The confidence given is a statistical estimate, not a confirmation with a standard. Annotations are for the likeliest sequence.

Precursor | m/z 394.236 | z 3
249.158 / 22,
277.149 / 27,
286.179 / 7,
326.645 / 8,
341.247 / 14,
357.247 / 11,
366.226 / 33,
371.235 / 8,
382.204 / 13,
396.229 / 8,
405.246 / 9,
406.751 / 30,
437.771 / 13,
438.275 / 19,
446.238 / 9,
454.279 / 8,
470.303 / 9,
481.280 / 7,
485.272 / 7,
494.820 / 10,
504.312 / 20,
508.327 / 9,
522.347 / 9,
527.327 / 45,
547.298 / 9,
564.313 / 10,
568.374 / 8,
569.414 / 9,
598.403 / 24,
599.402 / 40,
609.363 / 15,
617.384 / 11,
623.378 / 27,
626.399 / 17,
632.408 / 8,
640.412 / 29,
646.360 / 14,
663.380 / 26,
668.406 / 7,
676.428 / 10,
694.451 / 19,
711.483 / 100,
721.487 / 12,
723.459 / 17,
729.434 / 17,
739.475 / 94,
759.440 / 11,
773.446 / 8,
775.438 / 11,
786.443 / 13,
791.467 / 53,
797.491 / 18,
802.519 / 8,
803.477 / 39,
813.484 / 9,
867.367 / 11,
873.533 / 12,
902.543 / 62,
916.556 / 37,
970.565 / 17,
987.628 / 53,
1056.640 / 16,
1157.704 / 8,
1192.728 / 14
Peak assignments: 564.31 (y5), 663.38 (y6 +V), 791.47 (y7 +K), 396.23 (y7++), 277.15 (b2 +LY), 617.38 (b5 +LKV), 802.52 (b7 +KG), 916.56 (b8 +N), 508.33 (b9++ +V), 547.30 (y5-NH3), 646.36 (y6-NH3), 599.40 (b5-H2O), 249.16 (a2), 341.25 (int. LKV), 405.25 (int. YLK), 504.31 (int. YLKV)
Interpretation: LYLKVKGNVF
Match confidence: 0.99
Molecular formula: C58H93N13O13; Neutral mass: 1179.686 Da

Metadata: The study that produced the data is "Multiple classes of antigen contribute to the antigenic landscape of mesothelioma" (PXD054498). The biological material was derived from Homo sapiens. Sample conditions: material: pleural effusion cells; clinical group: epithelioid malignant pleural mesothelioma; extract: HLA class I peptides (W6/32 immunoprecipitation). Enzyme: none (no digestion step). These spectra were measured on Bruker Daltonics timsTOF series.